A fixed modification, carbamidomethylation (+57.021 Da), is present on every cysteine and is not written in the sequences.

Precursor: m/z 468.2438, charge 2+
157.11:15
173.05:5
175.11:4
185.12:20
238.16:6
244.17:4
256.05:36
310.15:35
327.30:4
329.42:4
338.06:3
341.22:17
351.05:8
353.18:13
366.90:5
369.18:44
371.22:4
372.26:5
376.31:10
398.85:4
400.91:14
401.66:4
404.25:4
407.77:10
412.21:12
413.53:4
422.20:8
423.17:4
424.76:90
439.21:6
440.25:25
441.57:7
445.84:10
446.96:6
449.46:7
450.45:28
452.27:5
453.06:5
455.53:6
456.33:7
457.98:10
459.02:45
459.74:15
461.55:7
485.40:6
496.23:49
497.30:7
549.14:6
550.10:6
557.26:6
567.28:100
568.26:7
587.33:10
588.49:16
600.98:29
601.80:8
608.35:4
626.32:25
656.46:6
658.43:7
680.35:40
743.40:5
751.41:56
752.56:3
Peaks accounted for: 157.11 [a2] | 185.12 [b2] | 238.16 [b3-H2O] | 256.05 [b3] | 310.15 [y2] | 369.18 [b4] | 376.31 [y7^2] | 412.21 [a5] | 422.20 [b5-H2O or y3-NH3] | 424.76 [y8^2] | 439.21 [y3] | 440.25 [b5] | 459.02 [precursor-H2O^2] | 496.23 [y4] | 497.30 [b6] | 567.28 [y5] | 568.26 [y5+i] | 608.35 [b7-H2O] | 626.32 [b7] | 680.35 [y6] | 751.41 [y7] | 752.56 [y7+i]
Best candidate: SPALAGEYK (0.99)
Modified residues: none | Elemental formula: C42H66N10O14 | Theoretical neutral mass: 934.4760 Da | Mass error: -3.1 ppm | Backbone bonds with an ion: 7 of 8 | Protein: REH2-associated factor 2 (H2F2, Q584U2) | Position in protein: 245-253 | Protein's organism: Trypanosoma brucei | Order taken from the database: Y8-K9

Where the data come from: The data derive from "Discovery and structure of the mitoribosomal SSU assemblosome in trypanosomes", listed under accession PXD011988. The sample material stems from Trypanosoma brucei brucei TREU927. Affinity-purified small subunit assembly intermediate of the Trypanosoma brucei mitochondrial ribosome was analysed by LC-MS/MS to inventory mitoribosomal proteins and maturation factors. The inventory supported a cryo-EM structure. No comparison groups are designed. The sample: strain: TREU927; material: affinity-purified mitoribosomal small subunit assembly intermediate. enzyme=trypsin. Instrument = LTQ Orbitrap Elite. Fragment m/z values are accurate only to about 0.5.